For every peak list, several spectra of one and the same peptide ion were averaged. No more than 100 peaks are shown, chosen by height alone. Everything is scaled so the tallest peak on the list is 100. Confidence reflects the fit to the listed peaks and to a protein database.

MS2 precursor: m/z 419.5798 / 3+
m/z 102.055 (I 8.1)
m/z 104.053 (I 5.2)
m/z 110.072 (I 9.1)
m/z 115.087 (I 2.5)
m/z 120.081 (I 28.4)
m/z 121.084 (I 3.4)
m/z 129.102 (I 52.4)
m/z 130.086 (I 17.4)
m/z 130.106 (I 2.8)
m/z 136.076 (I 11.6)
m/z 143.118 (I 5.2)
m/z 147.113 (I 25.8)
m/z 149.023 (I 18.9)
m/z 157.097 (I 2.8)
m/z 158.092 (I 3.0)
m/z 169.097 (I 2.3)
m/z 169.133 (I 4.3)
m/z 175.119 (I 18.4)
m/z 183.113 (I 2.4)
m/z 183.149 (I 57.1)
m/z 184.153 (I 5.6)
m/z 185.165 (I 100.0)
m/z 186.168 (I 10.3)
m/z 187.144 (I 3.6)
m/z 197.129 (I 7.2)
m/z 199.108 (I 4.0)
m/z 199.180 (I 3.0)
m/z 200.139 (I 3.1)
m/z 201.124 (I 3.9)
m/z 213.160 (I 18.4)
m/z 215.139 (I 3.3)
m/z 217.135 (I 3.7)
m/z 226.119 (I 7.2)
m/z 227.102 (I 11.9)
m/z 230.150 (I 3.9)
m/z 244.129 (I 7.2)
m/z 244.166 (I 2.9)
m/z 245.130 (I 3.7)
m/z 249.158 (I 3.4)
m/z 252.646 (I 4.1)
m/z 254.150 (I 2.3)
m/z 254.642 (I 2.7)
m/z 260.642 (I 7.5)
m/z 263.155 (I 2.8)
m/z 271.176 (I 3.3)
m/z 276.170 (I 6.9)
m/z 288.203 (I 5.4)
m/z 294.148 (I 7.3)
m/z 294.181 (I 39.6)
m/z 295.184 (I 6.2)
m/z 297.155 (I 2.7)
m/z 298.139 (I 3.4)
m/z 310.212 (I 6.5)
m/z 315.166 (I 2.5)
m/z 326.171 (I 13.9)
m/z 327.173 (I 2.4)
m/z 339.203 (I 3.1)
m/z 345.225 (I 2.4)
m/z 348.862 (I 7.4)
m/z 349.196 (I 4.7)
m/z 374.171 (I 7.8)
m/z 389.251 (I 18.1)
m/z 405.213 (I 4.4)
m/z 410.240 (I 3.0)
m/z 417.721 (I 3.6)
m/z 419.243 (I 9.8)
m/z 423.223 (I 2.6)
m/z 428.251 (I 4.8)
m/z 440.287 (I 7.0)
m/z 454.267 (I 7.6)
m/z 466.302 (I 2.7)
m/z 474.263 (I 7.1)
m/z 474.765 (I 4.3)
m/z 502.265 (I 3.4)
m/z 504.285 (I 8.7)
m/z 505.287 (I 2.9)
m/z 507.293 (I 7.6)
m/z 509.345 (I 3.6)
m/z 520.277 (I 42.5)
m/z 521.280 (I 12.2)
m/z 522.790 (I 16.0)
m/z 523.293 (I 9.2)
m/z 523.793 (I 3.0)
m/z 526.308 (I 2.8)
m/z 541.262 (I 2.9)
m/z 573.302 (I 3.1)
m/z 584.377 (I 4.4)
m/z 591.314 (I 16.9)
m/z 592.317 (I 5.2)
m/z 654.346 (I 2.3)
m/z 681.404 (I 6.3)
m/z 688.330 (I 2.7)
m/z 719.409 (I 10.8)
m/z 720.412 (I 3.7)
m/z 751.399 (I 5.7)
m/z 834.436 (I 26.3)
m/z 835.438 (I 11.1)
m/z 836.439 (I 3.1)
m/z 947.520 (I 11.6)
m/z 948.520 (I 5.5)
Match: VIPLDKAPEFK (99%)
PTMs: none | Elemental formula: C60H97N13O16 | Theoretical neutral mass: 1255.7176 Da | Bonds covered: 9 of 10 | From protein: D-allose-binding periplasmic protein (alsB, P39265) | Protein positions: 292-302 | Taxon: Escherichia coli | Order taken from the database: V1-I2
Labelled peaks:
102.055  immonium E
120.081  immonium F
121.084  immonium F+i
129.102  y_1-18
130.086  y_1-17
130.106  y_1-18+i
147.113  y_1
169.097  int AP
185.165  a_2
186.168  a_2+i
199.108  int PE-28
200.139  int KA
213.160  b_2
227.102  int PE
244.129  int DK
260.642  y_4(2+)
276.170  y_2-18
294.181  y_2
295.184  y_2+i
298.139  int APE
310.212  b_3
315.166  int DKA
326.171  int PLD
327.173  int PLD+i
348.862  y_9(3+)
349.196  y_9(3+)+i
374.171  int PEF
405.213  y_3-18
417.721  y_7(2+)
423.223  y_3
428.251  int LDKA
454.267  int PLDK
474.263  y_8(2+)
474.765  y_8(2+)+i
502.265  y_4-18
520.277  y_4
521.280  y_4+i
522.790  y_9(2+)
523.293  y_9(2+)+i
523.793  y_9(2+)+2i
573.302  y_5-18
591.314  y_5
592.317  y_5+i
719.409  y_6
720.412  y_6+i
834.436  y_7
835.438  y_7+i
836.439  y_7+2i
947.520  y_8
948.520  y_8+i

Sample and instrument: In terms of species, the sample is from Escherichia coli. These are HCD spectra.